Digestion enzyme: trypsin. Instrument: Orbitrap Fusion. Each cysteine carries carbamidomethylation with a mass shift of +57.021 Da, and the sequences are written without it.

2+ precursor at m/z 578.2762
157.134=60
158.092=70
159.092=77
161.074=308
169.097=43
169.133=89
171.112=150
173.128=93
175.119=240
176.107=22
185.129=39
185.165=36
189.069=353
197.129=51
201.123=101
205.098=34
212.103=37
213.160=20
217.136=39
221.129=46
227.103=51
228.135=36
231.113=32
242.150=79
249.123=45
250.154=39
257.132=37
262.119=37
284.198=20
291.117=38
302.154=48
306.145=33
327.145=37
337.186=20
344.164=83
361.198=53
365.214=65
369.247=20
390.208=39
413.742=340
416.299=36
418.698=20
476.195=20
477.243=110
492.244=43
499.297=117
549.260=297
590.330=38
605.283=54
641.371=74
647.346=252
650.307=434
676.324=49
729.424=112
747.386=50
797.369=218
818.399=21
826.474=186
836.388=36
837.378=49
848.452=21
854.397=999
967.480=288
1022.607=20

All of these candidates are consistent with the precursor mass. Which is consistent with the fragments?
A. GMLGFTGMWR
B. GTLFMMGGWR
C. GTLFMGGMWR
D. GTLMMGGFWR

GMLGFTGMWR, option A.

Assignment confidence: firm
Peak identities:
175.119 y1
361.198 y2
549.260 y4
650.307 y5
797.369 y6
854.397 y7
967.480 y8
189.069 b2
302.154 b3
158.092 y1-17
836.388 y7-18
837.378 y7-17
418.698 y7-18^2+
161.074 a2
171.112 int(LG)
205.098 int(GF)
221.129 int(FT-28)
231.113 int(FT-18)
249.123 int(FT)
306.145 int(GFT)
476.195 int(TGMW)
159.092 immonium W